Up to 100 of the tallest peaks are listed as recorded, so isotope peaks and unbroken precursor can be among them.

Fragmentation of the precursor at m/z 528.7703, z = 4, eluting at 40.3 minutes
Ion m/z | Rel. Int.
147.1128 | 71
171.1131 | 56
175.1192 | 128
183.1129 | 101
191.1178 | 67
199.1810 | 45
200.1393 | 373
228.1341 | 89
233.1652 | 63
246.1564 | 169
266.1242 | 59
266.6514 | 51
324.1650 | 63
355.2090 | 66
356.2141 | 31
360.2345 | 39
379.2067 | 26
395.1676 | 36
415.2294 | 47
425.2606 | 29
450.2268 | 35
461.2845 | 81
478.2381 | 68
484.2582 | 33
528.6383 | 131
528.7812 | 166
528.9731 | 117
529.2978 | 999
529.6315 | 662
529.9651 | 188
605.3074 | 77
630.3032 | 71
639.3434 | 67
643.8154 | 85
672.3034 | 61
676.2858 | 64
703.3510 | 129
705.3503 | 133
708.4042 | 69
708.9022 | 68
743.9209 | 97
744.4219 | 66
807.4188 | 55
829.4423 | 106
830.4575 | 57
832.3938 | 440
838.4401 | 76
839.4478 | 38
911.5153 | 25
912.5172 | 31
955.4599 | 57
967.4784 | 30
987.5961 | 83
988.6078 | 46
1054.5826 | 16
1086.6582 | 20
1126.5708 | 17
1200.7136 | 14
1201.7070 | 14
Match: DGYKPDVKIEYVDETGRK [0.90]
Chemical formula: C93H146N24O32; Theoretical neutral mass: 2111.0535 Da; Intensity explained: 8%; Bonds covered: 7 of 17; Taxon: Mus musculus
Peak identities: y(1) (147.1128), y(3) (360.2345), y(4) (461.2845), y(10)²⁺ (605.3074), b(6) (676.2858), y(6) (705.3503), y(8) (967.4784)

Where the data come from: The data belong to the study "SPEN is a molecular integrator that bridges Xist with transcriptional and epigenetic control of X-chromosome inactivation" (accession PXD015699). Sample species: Mus musculus. The sample: material: nuclear extract; extract: GFP-trap immunoprecipitate. Protease: trypsin. Data were collected with HCD fragmentation on Q Exactive HF-X.